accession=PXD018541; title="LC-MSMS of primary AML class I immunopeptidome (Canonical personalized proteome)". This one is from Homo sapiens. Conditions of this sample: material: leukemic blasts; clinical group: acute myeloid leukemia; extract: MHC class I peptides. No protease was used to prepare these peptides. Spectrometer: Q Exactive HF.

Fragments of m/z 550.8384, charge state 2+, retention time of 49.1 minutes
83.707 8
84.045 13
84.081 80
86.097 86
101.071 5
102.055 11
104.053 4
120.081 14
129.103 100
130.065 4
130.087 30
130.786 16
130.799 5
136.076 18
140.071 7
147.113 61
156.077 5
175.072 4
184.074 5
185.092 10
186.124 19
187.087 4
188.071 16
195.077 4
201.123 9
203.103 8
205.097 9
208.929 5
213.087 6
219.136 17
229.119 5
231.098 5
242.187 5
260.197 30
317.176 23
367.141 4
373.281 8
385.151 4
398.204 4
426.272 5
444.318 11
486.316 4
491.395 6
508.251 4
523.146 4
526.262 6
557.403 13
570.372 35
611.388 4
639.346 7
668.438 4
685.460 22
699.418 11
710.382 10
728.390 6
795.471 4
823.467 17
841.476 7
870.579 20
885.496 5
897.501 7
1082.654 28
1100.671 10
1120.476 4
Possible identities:
* ETGKQLALLK (prob. 0.99)
Modified residues: none
Elemental formula: C49H89N13O15
Calculated monoisotopic mass: 1099.6601 Da
Organism: Homo sapiens
Residues the ladder does not order: G3-K4
Fragment assignments:
* 129.10 = y(1)-H2O
* 86.10 = immonium L/I
* 84.08 = immonium K-NH3
* 147.11 = y(1)
* 130.09 = y(1)-NH3
* 260.20 = y(2)
* 685.46 = y(6)
* 870.58 = y(8)
* 186.12 = internal GK
* 823.47 = b(8)-H2O
* 84.05 = immonium E-H2O
* 557.40 = y(5)
* 102.06 = a(1)
* 444.32 = y(4)
* 710.38 = b(7)-H2O
* 1100.67 = parent
* 203.10 = a(2)
* 373.28 = y(3)
* 841.48 = b(8)
* 639.35 = b(6)-H2O
* 728.39 = b(7)
* 213.09 = b(2)-H2O
* 526.26 = b(5)-H2O
* 101.07 = immonium Q
* 231.10 = b(2)
* 242.19 = y(2)-H2O
* 426.27 = internal QLAL
* 486.32 = y(9)++
* 398.20 = b(4)-H2O
* 668.44 = y(6)-NH3